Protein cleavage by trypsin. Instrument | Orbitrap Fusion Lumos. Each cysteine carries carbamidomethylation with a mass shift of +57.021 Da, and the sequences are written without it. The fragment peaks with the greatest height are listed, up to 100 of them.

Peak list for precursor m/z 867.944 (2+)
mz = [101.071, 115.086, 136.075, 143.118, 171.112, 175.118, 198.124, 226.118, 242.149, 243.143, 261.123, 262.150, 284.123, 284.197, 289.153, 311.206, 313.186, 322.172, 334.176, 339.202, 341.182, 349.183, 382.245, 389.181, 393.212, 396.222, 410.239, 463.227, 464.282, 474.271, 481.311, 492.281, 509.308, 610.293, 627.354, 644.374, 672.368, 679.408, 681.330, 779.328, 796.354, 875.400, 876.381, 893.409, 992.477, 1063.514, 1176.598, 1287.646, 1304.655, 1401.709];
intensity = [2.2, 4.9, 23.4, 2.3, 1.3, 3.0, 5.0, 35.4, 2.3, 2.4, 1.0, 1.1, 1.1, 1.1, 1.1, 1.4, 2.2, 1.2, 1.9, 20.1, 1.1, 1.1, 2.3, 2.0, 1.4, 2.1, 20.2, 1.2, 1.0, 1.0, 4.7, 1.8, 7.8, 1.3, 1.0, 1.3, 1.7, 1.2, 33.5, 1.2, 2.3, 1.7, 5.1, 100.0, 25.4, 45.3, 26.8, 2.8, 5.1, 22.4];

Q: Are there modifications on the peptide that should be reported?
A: Negative.

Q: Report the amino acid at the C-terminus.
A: The residue is arginine (R).

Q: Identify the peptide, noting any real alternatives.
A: GLYPQLAVPDAFNSSR
Conf.: 0.99

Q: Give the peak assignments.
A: immonium Q 101.071 | immonium Y 136.075 | a2 143.118 | b2 171.112 | y1 175.118 | int(PQ-CO) 198.124 | int(PQ) 226.118 | int(QL) 242.149 | int(YP) 261.123 | y2 262.150 | int(PDA) 284.123 | int(LAV) 284.197 | int(QLA) 313.186 | b3 334.176 | int(PQL) 339.202 | y3 349.183 | int(YPQ) 389.181 | int(PQLA) 410.239 | y4 463.227 | int(PQLAV) 509.308 | y5 610.293 | a6 644.374 | b6 672.368 | y6 681.330 | y7-NH3 779.328 | y7 796.354 | y8-H2O 875.400 | y8-NH3 876.381 | y8 893.409 | y9 992.477 | y10 1063.514 | y11 1176.598 | y12 1304.655 | y13 1401.709

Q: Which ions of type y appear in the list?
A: y1, y2, y3, y4, y5, y6, y7, y8, y9, y10, y11, y12 and y13.